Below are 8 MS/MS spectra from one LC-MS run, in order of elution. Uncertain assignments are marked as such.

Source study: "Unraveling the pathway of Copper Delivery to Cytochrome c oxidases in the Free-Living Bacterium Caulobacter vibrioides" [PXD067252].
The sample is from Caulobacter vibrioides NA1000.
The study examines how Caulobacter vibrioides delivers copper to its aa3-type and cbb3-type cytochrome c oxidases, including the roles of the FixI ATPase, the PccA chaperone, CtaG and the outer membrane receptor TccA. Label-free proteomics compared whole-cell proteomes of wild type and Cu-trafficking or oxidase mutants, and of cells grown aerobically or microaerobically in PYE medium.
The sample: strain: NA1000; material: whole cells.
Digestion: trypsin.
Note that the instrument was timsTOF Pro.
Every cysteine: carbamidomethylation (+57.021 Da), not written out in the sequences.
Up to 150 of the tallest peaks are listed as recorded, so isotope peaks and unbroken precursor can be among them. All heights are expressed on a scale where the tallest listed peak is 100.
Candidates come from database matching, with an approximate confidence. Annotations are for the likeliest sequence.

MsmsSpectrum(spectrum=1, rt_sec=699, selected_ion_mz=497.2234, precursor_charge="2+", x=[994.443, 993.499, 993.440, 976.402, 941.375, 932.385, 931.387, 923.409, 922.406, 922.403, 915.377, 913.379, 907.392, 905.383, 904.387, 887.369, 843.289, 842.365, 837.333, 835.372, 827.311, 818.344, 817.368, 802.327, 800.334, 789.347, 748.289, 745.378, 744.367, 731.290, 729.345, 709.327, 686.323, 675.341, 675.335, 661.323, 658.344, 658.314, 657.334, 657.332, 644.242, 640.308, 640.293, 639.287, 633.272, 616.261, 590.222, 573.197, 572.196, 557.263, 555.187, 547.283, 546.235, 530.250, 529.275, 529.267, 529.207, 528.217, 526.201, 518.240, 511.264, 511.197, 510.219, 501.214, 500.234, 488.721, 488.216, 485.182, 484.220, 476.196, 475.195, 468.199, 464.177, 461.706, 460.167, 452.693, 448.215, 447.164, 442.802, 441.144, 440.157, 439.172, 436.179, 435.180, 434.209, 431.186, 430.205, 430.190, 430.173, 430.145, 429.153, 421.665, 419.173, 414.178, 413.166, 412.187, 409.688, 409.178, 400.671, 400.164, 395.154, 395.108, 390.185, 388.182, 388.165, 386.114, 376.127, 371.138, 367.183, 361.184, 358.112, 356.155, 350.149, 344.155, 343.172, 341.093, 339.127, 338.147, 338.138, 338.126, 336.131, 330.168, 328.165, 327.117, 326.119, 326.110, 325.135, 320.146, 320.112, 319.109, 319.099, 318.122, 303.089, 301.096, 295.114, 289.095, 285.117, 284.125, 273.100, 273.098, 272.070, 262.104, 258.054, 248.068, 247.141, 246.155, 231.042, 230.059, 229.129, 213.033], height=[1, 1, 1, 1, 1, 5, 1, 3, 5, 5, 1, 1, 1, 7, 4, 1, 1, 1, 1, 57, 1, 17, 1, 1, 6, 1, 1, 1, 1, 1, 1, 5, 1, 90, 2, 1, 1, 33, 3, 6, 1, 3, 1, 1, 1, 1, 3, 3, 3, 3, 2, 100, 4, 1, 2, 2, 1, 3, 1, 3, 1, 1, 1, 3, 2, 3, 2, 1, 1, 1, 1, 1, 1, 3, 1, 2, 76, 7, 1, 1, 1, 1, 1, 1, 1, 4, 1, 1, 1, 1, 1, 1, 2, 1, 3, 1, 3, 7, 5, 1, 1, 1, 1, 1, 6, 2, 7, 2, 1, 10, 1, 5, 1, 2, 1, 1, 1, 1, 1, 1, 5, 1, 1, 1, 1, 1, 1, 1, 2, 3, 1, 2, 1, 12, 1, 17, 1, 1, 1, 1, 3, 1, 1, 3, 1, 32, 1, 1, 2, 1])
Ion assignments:
229.129	y(2)-17
230.059	internal SC-18
246.155	y(2)
248.068	internal SC
289.095	internal CQ
301.096	b(3)-18
319.109	b(3)
343.172	y(3)-18
344.155	y(3)-17
361.184	y(3)
376.127	internal SCQ
388.165	internal CQV
419.173	a(4)
429.153	b(4)-18
430.190	internal QVSD
430.205	y(4)-18
431.186	y(4)-17
447.164	b(4)
448.215	y(4)
461.706	y(8)^2
475.195	internal SCQV
476.196	internal SCQV 13C
488.216	precursor-18^2
518.240	a(5)
528.217	b(5)-18
529.207	b(5)-17
529.275	y(5)-18
530.250	y(5)-17
546.235	b(5)
547.283	y(5)
633.272	b(6)
657.332	y(6)-18
658.314	y(6)-17
675.341	y(6)
748.289	b(7)
817.368	y(7)-18
818.344	y(7)-17
835.372	y(7)
904.387	y(8)-18
905.383	y(8)-17
922.406	y(8)
923.409	y(8) 13C
993.440	precursor
994.443	precursor 13C
Suggested sequence: ASCQVSDAR
ID confidence: confident
Matched intensity: 78%; Source protein: Uncharacterized protein (CCNA_00398, A0A0H3C6R0)

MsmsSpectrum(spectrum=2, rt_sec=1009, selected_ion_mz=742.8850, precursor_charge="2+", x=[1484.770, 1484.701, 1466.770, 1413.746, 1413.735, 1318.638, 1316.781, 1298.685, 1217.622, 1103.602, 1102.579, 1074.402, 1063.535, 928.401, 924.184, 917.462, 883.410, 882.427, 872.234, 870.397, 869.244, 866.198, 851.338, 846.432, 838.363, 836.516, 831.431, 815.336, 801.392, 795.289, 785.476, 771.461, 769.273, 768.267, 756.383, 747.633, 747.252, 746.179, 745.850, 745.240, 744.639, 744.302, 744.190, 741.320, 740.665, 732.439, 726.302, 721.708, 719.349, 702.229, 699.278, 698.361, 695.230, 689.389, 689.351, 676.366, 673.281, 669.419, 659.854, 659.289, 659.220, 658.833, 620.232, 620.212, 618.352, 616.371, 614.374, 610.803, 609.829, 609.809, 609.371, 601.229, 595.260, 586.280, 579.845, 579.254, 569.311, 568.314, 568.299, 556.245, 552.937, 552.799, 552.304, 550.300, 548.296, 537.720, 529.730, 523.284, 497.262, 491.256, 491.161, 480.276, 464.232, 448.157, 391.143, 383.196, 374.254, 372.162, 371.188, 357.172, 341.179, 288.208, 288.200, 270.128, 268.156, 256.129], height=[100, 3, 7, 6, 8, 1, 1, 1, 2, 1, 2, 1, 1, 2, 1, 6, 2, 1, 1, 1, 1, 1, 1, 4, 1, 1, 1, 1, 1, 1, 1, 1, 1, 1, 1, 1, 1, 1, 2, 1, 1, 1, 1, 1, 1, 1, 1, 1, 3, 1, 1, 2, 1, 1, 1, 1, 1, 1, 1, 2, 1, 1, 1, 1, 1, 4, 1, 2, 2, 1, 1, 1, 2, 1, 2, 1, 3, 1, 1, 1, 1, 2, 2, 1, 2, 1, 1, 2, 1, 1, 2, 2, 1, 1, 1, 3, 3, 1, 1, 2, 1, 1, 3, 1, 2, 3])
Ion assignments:
374.254	y(3)
383.196	b(4)
523.284	y(9)^2
550.300	b(6)-18
568.314	b(6)
616.371	y(5)
658.833	y(12)^2
698.361	y(13)-18^2
846.432	y(7)
917.462	y(8)
1102.579	y(10)
1217.622	y(11)
1298.685	y(12)-18
1413.735	y(13)
1484.770	precursor
Suggested sequence: APVDGKADDELAKR
ID confidence: confident
Matched intensity: 54%; Source protein: Trigger factor (tig, B8GX17)

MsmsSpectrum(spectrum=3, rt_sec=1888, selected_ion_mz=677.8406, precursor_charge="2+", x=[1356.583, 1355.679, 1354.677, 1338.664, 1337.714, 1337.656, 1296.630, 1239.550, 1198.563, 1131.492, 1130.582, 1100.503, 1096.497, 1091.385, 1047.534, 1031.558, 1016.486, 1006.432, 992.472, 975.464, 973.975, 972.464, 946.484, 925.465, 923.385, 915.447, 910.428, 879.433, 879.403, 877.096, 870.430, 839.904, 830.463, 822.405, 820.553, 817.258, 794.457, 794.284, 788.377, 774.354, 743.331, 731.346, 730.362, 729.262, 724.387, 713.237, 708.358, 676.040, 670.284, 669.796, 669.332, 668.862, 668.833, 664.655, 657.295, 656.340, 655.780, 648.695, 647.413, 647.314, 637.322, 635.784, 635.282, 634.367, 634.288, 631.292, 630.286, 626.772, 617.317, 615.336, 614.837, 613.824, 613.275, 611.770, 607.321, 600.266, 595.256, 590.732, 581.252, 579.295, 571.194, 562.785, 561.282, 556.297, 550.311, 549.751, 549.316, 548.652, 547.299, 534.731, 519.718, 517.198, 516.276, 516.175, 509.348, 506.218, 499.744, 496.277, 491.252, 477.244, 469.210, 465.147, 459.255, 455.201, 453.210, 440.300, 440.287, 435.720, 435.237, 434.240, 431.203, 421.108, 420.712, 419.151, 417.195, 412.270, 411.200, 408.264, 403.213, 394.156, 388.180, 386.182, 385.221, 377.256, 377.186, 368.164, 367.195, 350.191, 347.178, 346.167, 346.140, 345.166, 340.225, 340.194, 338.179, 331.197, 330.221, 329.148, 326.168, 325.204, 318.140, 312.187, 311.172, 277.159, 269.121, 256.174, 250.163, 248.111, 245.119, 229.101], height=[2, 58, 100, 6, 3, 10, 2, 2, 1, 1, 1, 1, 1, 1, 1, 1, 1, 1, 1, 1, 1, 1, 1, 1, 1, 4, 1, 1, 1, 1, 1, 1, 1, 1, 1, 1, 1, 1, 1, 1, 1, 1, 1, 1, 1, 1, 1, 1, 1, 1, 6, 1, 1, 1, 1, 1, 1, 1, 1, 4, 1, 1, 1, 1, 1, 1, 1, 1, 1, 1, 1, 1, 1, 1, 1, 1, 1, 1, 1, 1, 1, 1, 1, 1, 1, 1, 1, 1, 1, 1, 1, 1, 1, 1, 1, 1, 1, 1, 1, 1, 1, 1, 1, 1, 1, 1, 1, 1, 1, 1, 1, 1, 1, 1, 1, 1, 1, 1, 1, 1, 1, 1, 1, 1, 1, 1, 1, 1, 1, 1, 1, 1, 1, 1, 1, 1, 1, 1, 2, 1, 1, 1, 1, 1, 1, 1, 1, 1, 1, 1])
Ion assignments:
256.174	b(2)
346.167	y(3)-17
385.221	b(3)
431.203	b(7)-18^2
459.255	y(4)-17
607.321	y(5)
630.286	b(5)-17
631.292	b(5)-17 13C
647.314	b(5)
668.833	precursor-18^2
669.332	precursor-17^2
708.358	y(6)
730.362	b(6)-18
731.346	b(6)-17
879.403	b(7)
975.464	b(8)-17
992.472	b(8)
1198.563	y(10)
1354.677	precursor
1355.679	precursor 13C
Suggested sequence: RVEFDTMITSR
ID confidence: possible
Probably co-isolated: KPLTPAWASPMR, charge 2, m/z 677.87; its peaks: y(3) 403.213, b(4) 440.287, y(5) 561.282, b(7) 794.457, y(8) 915.447

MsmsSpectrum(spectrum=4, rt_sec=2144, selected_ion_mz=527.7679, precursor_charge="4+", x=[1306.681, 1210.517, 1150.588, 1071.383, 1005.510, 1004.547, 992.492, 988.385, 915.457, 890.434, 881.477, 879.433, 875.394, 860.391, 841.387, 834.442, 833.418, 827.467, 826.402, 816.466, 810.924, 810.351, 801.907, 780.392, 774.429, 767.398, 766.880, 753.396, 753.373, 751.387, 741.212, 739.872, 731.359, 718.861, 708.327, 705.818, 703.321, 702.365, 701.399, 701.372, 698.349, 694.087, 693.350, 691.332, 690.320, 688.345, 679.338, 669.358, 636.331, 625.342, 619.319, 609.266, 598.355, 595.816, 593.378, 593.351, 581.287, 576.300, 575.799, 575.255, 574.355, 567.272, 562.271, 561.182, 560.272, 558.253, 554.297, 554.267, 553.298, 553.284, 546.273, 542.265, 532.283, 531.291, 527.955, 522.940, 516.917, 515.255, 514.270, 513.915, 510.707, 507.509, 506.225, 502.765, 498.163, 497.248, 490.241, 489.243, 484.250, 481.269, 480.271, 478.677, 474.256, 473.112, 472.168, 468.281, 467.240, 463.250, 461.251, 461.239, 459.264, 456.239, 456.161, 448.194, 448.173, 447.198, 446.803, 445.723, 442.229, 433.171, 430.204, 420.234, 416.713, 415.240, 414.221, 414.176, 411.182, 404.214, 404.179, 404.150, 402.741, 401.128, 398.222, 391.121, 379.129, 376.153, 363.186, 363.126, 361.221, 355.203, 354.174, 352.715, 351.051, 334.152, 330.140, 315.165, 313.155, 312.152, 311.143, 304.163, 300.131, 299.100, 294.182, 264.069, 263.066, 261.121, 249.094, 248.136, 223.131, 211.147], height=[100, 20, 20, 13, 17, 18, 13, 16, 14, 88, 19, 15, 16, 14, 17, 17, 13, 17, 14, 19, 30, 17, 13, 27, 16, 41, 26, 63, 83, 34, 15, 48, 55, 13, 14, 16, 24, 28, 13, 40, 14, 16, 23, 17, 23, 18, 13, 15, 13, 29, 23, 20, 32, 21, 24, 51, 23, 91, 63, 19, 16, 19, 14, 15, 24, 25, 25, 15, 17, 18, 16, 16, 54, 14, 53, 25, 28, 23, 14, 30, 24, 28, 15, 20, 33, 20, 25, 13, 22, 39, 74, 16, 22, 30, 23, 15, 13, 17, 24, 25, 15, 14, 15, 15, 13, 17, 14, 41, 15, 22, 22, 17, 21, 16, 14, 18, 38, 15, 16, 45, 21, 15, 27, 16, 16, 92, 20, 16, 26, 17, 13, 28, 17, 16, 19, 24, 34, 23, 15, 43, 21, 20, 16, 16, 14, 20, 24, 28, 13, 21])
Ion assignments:
300.131	internal AGNG
304.163	internal GVF
312.152	b(3)-64
376.153	b(3)
411.182	internal LHC
445.723	y(7)^2
461.239	a(4)
474.256	y(12)^3
480.271	y(4)
489.243	b(4)
542.265	b(5)-18
560.272	b(5)
575.799	y(9)^2
593.351	y(5)
625.342	y(10)^2
688.345	b(7)
702.365	y(12)-17^2
753.373	y(6)
801.907	y(15)-17^2
841.387	b(9)-18
890.434	y(7)
915.457	y(17)-18^2
1150.588	y(9)
1306.681	y(11)
Suggested sequence: LM[Oxidation]DLAAGNGVFLHCLPAHR
ID confidence: confident
Matched intensity: 26%; Source protein: Ornithine carbamoyltransferase (argF, Q9A653)

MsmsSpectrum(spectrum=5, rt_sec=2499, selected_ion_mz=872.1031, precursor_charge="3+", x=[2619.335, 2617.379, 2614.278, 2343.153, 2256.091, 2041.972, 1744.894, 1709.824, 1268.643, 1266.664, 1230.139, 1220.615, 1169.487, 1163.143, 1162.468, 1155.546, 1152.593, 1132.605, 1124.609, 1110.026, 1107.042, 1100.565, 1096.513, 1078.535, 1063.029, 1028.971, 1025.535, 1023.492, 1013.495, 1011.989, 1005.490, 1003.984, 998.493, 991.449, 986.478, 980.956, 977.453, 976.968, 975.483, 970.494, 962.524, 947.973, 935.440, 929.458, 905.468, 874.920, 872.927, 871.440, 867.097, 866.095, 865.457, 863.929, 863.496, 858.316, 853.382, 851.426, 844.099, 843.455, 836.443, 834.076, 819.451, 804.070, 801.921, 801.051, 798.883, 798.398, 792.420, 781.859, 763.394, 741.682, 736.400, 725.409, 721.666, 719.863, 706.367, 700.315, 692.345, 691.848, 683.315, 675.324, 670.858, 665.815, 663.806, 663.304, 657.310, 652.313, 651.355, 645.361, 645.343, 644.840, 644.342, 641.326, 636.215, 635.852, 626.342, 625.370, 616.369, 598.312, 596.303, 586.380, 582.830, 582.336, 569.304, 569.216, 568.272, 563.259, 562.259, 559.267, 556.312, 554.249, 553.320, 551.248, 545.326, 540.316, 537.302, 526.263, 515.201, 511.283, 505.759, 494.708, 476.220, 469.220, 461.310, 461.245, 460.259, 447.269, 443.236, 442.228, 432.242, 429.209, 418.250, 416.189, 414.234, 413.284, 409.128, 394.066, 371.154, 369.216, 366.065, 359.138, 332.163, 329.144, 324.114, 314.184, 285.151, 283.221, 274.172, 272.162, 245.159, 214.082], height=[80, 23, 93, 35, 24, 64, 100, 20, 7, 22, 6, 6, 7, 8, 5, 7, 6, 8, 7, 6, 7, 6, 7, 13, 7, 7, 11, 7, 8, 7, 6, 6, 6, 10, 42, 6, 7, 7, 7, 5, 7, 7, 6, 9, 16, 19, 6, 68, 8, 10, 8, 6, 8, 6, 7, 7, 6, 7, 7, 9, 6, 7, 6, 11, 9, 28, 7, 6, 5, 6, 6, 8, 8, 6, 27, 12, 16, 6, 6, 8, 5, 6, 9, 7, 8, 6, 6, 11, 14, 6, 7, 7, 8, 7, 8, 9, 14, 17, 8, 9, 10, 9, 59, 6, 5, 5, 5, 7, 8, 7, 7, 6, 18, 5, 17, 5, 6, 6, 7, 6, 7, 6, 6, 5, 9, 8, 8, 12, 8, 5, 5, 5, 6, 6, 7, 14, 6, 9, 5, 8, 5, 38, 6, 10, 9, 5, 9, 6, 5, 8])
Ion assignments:
272.162	b(3)
285.151	y(5)^2
329.144	internal NDV
442.228	b(5)-18
569.304	y(5)
598.312	y(11)^2
626.342	b(7)-18
706.367	y(6)
798.398	y(15)^2
819.451	y(7)
866.095	precursor-18^3
905.468	b(9)
976.968	y(18)-18^2
977.453	y(18)-17^2
1023.492	b(20)^2
1063.029	b(21)-18^2
1220.615	b(24)^2
1266.664	y(12)
1709.824	y(16)
2041.972	y(19)
2256.091	y(21)
2343.153	y(22)
2614.278	precursor
Suggested sequence: TGLSTLANFNDVDAAGTFIHPEPAR
ID confidence: probable
Matched intensity: 30%; Source protein: Uncharacterized protein (CCNA_02780, A0A0H3CAP8)

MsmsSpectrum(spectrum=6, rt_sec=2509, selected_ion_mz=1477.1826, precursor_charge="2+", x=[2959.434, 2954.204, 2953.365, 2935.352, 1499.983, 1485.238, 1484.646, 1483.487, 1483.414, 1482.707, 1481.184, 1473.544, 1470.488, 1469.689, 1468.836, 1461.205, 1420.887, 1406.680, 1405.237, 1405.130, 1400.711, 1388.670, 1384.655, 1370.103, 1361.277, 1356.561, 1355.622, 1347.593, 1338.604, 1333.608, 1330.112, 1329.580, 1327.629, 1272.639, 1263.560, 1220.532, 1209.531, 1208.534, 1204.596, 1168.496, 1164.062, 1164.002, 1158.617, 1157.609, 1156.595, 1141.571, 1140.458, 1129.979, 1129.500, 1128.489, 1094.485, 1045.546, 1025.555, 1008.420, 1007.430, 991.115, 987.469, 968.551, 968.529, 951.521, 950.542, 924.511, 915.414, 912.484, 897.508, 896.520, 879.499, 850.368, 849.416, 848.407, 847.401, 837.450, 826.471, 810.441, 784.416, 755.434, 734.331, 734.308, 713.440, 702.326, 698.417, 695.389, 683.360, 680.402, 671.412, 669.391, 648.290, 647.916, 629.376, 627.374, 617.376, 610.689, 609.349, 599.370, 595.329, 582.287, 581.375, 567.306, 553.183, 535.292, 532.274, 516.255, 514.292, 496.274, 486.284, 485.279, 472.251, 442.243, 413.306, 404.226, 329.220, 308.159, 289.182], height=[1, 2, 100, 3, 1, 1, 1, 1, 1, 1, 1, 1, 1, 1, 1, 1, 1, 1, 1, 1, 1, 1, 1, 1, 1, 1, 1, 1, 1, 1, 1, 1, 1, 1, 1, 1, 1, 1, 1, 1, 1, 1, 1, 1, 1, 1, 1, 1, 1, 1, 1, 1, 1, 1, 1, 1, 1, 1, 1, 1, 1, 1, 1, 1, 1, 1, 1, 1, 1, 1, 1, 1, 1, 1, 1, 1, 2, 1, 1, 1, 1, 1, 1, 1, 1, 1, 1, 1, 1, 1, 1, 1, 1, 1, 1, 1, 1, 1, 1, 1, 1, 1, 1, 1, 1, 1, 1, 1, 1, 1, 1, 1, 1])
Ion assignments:
496.274	b(5)-18
514.292	b(5)
532.274	y(5)
627.374	b(6)
680.402	b(7)-18
698.417	b(7)
734.331	y(7)
826.471	b(8)
879.499	b(9)-18
897.508	b(9)
950.542	b(10)-18
951.521	b(10)-17
968.551	b(10)
1025.555	b(11)
1094.485	y(10)
1128.489	y(21)^2
1156.595	b(12)
1164.002	y(22)^2
1208.534	y(11)
1327.629	y(25)^2
2953.365	precursor
Suggested sequence: GELLTIAQAAGMNEAQFNSCLSDENAAK
ID confidence: possible

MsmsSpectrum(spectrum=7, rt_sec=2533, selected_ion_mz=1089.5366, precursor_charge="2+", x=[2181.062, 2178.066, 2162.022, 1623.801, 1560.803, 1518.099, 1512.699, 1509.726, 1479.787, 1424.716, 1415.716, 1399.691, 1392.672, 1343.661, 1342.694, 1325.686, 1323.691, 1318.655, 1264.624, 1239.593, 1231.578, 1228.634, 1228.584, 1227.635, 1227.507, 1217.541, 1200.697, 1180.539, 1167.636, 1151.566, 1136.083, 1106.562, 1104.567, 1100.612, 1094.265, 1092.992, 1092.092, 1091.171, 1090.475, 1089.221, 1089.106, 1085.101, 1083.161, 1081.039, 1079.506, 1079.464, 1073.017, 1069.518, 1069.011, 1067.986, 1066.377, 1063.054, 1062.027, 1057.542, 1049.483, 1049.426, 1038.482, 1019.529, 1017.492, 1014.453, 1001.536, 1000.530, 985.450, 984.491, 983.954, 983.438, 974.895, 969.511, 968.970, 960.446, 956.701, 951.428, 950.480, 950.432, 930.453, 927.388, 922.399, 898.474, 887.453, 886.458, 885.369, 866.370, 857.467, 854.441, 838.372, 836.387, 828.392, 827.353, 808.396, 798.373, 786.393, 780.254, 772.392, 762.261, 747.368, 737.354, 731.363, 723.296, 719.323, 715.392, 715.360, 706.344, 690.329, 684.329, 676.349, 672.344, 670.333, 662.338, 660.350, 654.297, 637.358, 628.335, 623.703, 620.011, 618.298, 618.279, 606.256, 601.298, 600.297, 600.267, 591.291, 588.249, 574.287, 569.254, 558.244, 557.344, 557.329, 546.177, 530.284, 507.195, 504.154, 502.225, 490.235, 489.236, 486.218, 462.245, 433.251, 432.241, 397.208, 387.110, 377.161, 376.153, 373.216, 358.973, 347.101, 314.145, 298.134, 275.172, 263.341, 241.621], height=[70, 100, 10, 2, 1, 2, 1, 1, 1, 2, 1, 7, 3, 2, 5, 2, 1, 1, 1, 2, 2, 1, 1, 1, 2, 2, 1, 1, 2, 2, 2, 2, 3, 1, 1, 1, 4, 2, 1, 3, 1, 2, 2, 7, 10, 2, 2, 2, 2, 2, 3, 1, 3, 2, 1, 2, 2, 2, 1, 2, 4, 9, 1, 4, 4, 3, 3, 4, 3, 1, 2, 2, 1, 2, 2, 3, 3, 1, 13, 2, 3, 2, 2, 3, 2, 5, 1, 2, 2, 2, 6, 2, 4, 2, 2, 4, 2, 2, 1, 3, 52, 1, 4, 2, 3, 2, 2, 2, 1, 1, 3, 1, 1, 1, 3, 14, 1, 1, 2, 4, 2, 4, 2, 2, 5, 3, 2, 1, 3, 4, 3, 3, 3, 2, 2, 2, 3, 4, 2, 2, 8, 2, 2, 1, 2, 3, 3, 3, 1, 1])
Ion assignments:
376.153	b(3)
432.241	y(4)
489.236	b(4)
569.254	internal PGEAVD
600.267	b(5)-18
600.297	y(6)-18
601.298	y(6)-18 13C
618.279	b(5)
618.298	y(6)
715.360	y(7)
772.392	y(15)-17^2
786.393	y(8)
836.387	b(7)
887.453	y(9)
950.432	b(8)
950.480	y(18)-18^2
951.428	b(8) 13C
1000.530	y(10)
1001.536	y(10) 13C
1079.464	b(9)
1081.039	precursor-17^2
1228.634	y(12)
1342.694	y(13)
1392.672	b(12)
1560.803	y(15)
2178.066	precursor
Suggested sequence: LM[Oxidation]DLEFANEVLTAPGEAVDK
ID confidence: confident
Matched intensity: 42%; Source protein: UvrABC system protein B (uvrB, A0A0H3CCA9)

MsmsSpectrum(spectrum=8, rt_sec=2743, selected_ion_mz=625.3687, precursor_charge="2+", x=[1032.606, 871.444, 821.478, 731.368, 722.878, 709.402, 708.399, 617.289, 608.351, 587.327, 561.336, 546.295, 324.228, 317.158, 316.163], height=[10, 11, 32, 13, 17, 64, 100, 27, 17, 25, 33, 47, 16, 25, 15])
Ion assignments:
316.163	b(3)
324.228	internal PIL
561.336	y(5)
708.399	y(6)
709.402	y(6) 13C
821.478	y(7)
Suggested sequence: AFPILFITATR
ID confidence: probable
Matched intensity: 58%; Source protein: ADP-heptose--LPS heptosyltransferase (CCNA_00390, A0A0H3C4G4)